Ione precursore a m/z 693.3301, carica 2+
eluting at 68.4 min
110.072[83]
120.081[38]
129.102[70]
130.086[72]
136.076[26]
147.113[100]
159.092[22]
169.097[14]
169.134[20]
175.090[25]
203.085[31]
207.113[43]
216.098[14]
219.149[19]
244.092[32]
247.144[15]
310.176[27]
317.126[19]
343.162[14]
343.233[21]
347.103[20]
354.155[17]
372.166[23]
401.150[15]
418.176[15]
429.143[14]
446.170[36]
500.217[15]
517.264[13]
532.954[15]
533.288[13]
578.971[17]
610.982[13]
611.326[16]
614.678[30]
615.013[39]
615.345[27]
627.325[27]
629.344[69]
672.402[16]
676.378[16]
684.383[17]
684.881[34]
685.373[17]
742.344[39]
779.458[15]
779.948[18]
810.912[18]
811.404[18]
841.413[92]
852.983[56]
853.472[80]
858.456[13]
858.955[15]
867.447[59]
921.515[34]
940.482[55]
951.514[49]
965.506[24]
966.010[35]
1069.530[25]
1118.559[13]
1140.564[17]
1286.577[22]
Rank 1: VCNEVVDTCLYK
Reliability: very strong
PTMs: none; Mass error: +6.5 ppm; Share of listed intensity explained: 36%; Bonds covered: 8 of 11; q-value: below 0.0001; Species: Mus musculus
Matched peaks:
  147.113 y1
  841.413 y7
  130.086 y1-NH3
  129.102 y1-H2O
  940.482 y8
  742.344 y6
  446.170 b4
  203.085 b2
  310.176 y2
  136.076 Y immonium
  175.090 a2
  1069.530 y9
  1286.577 y11
  347.103 int CNE
  317.126 b3
  418.176 a4
  429.143 b4-NH3
  343.162 int NEV

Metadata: Taxonomy: Mus musculus. Experimental condition: strain: C57BL/10J; extract: SDS lysate, MED FASP LysC and trypsin digest. Digestion enzyme: trypsin. Spectra were acquired by HCD fragmentation; the instrument was Q Exactive HF.